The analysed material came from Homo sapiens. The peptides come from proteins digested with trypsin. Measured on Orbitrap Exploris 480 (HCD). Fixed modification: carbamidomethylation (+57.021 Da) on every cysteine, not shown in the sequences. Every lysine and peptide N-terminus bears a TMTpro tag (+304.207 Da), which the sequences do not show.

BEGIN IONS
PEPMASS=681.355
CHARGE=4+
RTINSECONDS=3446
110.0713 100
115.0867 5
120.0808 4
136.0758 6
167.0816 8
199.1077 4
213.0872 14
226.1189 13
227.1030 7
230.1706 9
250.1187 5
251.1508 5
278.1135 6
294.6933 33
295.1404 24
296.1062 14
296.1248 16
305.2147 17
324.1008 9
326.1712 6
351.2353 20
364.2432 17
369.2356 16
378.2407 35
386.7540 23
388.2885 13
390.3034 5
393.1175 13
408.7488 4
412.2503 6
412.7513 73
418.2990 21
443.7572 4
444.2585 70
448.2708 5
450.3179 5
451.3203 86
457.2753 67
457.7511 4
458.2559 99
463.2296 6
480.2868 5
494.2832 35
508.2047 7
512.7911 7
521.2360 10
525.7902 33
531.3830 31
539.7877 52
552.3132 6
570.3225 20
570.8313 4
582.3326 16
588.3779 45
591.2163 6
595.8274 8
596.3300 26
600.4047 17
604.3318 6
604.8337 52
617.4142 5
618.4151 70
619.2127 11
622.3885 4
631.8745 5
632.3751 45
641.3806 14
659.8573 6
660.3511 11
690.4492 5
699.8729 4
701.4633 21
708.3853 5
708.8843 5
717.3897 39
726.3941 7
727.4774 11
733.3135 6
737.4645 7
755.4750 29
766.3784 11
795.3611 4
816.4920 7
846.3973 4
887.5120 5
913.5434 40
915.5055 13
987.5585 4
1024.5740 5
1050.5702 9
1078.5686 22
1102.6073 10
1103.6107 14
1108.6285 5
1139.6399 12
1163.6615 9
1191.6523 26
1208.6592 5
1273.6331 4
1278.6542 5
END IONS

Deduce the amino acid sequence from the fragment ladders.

Given a precursor m/z of 681.355 and a charge of 4+, the neutral mass equals 2721.391 Da.

y ladder, starting at 19.018 for water plus a proton, read from the C-terminus:
y1 451.3203: +432.3025 = K(+304.21)
y2 588.3779: +137.0576 = H
y3 701.4633: +113.0854 = L/I
y4 816.4920: +115.0287 = D
y5 913.5434: +97.0514 = P
y7 1139.6399: +226.0965 = possibly E + P
Subtracting the last y ion from MH+: 1582.76 = an unread stretch

b ladder, starting at 1.007 for a proton, read from the N-terminus:
b1 418.2990: +417.2917 = L/I with the terminal +304.21
b2 531.3830: +113.0840 = L/I
b3 618.4151: +87.0321 = S
b4 755.4750: +137.0599 = H
b5 915.5055: +160.0305 = C(+57.02)
b6 1078.5686: +163.0631 = Y
b7 1191.6523: +113.0837 = L/I

Given the precursor mass, the b ion at 1191.6523 and the y ion at 1139.6399 break bonds that are 392.11 apart: an unread stretch

These steps get as far as LLSHCYL{392.11}{226.0965}PDLHK, leaving the gaps open. Mass does not tell L from I, so L stands for either.

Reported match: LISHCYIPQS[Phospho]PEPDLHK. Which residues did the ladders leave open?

- PQS[Phospho]: calculated 392.110, observed 392.11
- PE: calculated 226.095, observed 226.0965
Peptide mass: 2721.385 Da (calculated).

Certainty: 99%
Peaks accounted for:
immonium H: 110.0713
immonium Y: 136.0758
PE-CO internal: 199.1077
PD internal: 213.0872
PQ internal: 226.1189
PE internal: 227.1030
LH internal: 251.1508
y2++: 294.6933
CY-CO internal: 296.1062
tag ion: 305.2147
CY internal: 324.1008
PDL internal: 326.1712
y3++: 351.2353
b4-H2O++: 369.2356
b4++: 378.2407
a1+: 390.3034
PQS[Phospho] internal: 393.1175
y4++: 408.7488
b1+: 418.2990
y5-H2O++: 448.2708
y1+: 451.3203
y5++: 457.2753
b5++: 458.2559
PDLH internal: 463.2296
y6-H2O++: 512.7911
b2+: 531.3830
b6++: 539.7877
y7++: 570.3225
y2+: 588.3779
b7++: 596.3300
b3-H2O+: 600.4047
y8-H3PO4++: 604.8337
b3+: 618.4151
PQS[Phospho]PE internal: 619.2127
y3+: 701.4633
b9++: 708.8843
y10-H3PO4++: 717.3897
a4+: 727.4774
b4-H2O+: 737.4645
b4+: 755.4750
y10++: 766.3784
y4+: 816.4920
a5+: 887.5120
y5+: 913.5434
b5+: 915.5055
y6-H2O+: 1024.5740
a6+: 1050.5702
b6+: 1078.5686
y7+: 1139.6399
a7+: 1163.6615
b7+: 1191.6523
y8-H3PO4+: 1208.6592